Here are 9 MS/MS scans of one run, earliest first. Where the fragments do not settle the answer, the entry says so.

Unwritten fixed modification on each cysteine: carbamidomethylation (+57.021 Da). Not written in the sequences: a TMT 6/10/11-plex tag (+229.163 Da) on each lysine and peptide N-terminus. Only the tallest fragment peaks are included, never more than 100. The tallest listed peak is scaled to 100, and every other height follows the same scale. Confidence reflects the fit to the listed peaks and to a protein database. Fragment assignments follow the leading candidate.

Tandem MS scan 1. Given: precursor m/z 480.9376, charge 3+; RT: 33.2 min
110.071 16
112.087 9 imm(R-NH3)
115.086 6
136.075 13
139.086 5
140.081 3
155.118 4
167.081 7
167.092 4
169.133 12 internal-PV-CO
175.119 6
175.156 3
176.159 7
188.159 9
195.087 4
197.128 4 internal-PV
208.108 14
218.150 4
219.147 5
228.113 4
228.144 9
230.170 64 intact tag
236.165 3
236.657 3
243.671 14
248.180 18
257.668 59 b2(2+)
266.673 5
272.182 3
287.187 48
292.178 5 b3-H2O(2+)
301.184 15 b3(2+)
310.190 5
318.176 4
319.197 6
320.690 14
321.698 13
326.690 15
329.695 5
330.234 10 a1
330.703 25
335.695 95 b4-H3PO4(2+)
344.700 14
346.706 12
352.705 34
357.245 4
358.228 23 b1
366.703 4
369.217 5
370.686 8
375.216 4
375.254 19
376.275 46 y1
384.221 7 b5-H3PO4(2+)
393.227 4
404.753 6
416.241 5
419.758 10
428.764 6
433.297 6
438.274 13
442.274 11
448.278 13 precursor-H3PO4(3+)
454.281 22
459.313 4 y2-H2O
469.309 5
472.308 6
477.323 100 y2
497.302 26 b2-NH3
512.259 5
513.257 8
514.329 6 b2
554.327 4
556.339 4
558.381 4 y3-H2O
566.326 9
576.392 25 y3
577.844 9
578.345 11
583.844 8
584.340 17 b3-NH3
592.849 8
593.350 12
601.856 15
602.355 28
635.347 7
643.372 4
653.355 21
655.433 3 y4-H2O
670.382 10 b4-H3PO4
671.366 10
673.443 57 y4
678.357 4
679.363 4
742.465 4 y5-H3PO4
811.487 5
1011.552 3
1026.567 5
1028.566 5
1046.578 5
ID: QRSS(ph)PVTK - 95%; else QRS(ph)SPVTK - 5%
These differ only in where the modification sits.
Theoretical neutral mass: 1439.7903 Da

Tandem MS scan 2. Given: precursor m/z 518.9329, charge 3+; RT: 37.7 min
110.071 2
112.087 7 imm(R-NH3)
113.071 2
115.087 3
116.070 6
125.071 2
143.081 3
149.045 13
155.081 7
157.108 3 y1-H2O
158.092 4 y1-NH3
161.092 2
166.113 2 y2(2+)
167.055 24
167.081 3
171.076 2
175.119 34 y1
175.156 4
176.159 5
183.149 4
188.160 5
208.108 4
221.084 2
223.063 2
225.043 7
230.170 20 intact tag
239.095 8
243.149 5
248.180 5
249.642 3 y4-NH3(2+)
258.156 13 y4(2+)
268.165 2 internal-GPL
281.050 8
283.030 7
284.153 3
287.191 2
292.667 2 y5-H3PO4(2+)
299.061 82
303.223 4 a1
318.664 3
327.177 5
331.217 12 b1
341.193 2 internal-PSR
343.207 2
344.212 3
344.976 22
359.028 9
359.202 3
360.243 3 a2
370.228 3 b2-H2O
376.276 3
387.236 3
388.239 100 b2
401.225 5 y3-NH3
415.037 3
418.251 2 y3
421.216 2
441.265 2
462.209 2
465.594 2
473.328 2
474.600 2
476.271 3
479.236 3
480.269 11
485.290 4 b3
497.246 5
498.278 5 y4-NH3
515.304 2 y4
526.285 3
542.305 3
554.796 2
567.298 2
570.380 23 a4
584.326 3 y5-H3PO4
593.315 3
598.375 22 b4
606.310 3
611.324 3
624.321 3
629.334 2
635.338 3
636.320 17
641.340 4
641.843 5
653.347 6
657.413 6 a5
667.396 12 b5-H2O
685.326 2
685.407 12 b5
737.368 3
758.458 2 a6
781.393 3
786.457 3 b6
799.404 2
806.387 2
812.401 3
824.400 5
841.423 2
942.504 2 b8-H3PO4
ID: TGPLSTSS(ph)PSRR - 95%
Theoretical neutral mass: 1553.7766 Da

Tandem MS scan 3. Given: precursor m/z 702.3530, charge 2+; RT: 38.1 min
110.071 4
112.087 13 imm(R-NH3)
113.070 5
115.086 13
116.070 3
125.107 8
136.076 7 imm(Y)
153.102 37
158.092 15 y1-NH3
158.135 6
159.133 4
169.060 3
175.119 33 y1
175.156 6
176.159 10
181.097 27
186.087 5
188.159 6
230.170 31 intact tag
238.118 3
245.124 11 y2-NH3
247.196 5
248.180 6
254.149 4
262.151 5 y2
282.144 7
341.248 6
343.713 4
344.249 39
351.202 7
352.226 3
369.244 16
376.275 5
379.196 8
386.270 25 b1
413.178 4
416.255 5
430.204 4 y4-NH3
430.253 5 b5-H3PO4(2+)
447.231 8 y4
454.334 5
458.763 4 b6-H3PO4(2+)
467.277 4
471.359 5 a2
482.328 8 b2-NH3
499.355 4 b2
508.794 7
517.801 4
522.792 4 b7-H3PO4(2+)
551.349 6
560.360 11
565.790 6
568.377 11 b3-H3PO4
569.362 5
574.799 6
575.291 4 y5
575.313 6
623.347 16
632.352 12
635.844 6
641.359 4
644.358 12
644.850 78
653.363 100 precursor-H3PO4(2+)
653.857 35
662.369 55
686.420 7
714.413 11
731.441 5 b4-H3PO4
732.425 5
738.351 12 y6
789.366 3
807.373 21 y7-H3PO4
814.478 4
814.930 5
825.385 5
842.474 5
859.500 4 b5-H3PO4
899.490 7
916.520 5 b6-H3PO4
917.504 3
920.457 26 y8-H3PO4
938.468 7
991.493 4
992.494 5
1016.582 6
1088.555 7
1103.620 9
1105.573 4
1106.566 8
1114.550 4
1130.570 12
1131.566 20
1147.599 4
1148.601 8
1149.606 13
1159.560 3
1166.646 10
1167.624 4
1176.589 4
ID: RLS(ph)YQGQSR - 99%
Theoretical neutral mass: 1402.6921 Da

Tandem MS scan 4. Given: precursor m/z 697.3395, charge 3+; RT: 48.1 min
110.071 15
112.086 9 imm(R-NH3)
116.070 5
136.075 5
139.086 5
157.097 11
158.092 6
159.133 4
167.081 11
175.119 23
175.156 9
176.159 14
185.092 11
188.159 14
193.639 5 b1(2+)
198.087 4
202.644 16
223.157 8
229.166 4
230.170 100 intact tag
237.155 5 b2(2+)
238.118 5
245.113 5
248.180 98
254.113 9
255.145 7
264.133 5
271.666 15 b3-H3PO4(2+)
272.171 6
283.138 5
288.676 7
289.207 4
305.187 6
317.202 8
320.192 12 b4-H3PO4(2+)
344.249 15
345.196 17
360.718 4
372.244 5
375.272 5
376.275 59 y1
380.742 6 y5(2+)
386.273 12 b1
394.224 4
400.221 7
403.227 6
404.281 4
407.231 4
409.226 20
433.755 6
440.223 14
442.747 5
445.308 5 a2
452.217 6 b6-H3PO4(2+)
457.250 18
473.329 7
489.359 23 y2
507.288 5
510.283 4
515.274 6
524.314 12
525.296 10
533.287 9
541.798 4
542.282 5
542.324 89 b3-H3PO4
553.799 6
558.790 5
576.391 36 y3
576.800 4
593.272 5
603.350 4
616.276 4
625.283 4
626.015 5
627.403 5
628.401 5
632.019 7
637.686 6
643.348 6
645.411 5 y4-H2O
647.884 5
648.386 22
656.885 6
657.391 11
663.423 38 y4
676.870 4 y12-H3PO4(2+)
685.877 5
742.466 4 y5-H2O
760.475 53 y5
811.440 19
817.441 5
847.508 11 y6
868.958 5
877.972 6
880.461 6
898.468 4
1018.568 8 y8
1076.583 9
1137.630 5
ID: RSS(ph)PPS(ph)AGNSPSSLK - 90%
Theoretical neutral mass: 2089.0012 Da

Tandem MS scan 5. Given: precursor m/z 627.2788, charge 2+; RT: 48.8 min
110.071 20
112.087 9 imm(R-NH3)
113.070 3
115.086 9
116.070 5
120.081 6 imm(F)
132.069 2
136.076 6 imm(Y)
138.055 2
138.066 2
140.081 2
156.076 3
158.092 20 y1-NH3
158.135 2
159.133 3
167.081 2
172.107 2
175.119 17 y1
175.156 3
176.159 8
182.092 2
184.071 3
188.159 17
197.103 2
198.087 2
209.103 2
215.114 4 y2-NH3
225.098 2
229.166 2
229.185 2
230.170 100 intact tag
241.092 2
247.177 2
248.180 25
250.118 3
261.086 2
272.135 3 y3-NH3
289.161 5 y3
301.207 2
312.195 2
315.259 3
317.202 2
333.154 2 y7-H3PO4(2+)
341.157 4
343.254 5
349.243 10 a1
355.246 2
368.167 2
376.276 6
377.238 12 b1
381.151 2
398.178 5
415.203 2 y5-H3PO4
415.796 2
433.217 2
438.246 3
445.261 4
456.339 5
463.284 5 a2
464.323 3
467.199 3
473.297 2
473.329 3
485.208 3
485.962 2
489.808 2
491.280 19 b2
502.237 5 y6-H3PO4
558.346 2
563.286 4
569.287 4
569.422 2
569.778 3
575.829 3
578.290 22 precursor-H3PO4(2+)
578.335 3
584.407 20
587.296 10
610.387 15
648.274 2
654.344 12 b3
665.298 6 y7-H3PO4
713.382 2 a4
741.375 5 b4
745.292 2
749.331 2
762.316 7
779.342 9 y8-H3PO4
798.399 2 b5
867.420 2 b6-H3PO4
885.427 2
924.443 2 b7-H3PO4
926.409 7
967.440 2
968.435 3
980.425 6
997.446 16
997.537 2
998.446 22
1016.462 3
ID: FNYSGS(ph)GGR - 98%
Theoretical neutral mass: 1252.5441 Da

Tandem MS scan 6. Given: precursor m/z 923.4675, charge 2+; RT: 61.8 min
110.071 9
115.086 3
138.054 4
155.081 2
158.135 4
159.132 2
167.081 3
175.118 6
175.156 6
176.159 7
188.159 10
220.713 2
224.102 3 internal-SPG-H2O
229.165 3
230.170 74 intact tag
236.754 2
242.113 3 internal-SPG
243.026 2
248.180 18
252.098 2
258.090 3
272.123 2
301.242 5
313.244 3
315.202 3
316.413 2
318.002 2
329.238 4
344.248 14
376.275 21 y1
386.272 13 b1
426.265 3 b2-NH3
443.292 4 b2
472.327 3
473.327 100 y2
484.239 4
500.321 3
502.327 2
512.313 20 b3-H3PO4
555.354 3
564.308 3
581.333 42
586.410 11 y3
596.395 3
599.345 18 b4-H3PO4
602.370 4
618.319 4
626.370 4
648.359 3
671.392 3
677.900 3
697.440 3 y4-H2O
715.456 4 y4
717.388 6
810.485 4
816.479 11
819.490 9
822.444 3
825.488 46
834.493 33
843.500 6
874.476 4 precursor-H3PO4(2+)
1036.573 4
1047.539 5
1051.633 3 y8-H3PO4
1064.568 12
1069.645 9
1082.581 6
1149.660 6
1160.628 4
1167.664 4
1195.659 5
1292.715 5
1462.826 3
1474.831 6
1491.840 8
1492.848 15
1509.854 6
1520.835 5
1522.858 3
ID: RGS(ph)SPGS(ph)LEIPK - 35%; else RGSS(ph)PGS(ph)LEIPK - 35%; else RGS(ph)S(ph)PGSLEIPK - 25%
These differ only in where the modification sits.

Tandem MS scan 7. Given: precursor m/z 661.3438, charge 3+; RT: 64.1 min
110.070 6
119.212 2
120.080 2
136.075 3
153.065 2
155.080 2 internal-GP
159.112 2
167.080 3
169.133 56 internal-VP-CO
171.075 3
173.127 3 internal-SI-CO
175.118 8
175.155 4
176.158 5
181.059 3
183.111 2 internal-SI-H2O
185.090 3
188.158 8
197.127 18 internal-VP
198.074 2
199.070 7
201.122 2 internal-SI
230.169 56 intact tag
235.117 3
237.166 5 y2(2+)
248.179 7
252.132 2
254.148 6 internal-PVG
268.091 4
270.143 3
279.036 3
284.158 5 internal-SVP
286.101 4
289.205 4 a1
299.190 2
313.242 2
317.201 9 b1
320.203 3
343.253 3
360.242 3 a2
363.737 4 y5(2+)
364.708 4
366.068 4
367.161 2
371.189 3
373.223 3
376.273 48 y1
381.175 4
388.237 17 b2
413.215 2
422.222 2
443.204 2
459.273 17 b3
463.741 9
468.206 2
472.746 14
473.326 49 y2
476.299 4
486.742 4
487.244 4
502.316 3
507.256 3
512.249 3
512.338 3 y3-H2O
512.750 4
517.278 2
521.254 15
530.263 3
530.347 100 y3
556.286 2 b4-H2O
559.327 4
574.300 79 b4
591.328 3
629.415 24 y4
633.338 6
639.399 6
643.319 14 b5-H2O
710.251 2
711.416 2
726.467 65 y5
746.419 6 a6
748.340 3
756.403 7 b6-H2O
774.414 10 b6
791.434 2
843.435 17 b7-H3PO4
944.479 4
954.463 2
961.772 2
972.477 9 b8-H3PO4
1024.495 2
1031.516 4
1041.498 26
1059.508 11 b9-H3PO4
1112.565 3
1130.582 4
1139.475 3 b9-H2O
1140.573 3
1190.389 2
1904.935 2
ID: SAADSIS(ph)ESVPVGPK - 90%; else SAADS(ph)ISESVPVGPK - 5%
These differ only in where the modification sits.
Theoretical neutral mass: 1981.0175 Da

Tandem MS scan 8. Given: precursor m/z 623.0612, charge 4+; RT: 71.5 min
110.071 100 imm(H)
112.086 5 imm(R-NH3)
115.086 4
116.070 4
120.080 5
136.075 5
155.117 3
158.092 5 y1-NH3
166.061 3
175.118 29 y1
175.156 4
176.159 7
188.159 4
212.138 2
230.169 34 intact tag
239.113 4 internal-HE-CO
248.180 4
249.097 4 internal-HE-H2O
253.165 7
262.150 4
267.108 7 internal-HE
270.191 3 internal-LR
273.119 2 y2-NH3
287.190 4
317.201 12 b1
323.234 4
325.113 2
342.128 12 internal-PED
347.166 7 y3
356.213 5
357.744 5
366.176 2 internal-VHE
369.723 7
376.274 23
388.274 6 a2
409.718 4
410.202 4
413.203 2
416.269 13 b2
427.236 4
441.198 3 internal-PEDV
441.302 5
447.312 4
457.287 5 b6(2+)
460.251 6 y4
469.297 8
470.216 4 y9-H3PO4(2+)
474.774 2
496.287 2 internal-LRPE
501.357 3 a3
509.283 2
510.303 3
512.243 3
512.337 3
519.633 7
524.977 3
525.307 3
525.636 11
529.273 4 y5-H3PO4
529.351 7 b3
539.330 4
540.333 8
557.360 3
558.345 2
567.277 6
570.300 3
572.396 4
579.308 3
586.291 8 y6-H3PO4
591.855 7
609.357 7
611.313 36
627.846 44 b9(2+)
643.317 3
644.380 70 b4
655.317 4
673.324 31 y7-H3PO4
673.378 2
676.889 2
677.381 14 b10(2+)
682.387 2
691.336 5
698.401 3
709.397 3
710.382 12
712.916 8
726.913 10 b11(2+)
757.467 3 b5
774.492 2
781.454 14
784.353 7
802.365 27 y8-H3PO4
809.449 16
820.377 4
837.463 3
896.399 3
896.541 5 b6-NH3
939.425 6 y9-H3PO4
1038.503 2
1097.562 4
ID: SVIDLRPEDVVHESGS(ph)LGDR - 90%; else SVIDLRPEDVVHES(ph)GSLGDR - 5%
These differ only in where the modification sits.
Theoretical neutral mass: 2488.2162 Da

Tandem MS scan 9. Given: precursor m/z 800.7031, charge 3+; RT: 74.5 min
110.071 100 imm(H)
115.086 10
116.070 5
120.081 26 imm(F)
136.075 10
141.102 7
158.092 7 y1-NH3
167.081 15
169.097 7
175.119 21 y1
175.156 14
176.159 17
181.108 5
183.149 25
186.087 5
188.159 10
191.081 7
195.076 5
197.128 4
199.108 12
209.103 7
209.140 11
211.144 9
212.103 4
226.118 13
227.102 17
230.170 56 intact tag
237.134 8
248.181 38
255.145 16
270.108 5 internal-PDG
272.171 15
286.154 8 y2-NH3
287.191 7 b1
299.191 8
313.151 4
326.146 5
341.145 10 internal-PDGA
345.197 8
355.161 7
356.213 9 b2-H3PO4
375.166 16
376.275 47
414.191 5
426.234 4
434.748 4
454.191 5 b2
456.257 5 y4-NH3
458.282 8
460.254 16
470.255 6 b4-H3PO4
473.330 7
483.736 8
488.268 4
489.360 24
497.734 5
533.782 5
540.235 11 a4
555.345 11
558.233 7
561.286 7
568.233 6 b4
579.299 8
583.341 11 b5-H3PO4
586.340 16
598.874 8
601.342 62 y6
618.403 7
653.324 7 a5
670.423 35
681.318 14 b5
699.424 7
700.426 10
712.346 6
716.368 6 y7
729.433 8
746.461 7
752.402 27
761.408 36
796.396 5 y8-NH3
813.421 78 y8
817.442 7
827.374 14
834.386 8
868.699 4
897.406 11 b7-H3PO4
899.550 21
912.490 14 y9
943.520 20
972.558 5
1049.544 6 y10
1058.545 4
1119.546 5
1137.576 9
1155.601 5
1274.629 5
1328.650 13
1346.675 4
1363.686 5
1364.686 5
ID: GS(ph)GGLFS(ph)PSTAHVPDGALGQR - 70%; else GS(ph)GGLFSPST(ph)AHVPDGALGQR - 15%; else GS(ph)GGLFSPS(ph)TAHVPDGALGQR - 15%
These differ only in where the modification sits.

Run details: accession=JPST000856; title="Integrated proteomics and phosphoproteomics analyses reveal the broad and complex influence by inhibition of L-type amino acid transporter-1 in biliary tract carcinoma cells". The specimen is from Homo sapiens. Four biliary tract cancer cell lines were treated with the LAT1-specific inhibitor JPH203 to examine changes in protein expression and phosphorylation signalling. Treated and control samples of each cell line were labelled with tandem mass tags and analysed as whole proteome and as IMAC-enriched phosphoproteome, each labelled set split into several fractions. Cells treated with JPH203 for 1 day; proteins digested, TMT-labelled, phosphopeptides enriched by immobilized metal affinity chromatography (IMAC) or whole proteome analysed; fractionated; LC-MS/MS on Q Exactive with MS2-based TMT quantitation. Sample details: strain: KKU-213; material: biliary tract cancer cells; extract: IMAC phosphopeptide enrichment. Digestion: trypsin. Analysis was carried out on Q Exactive.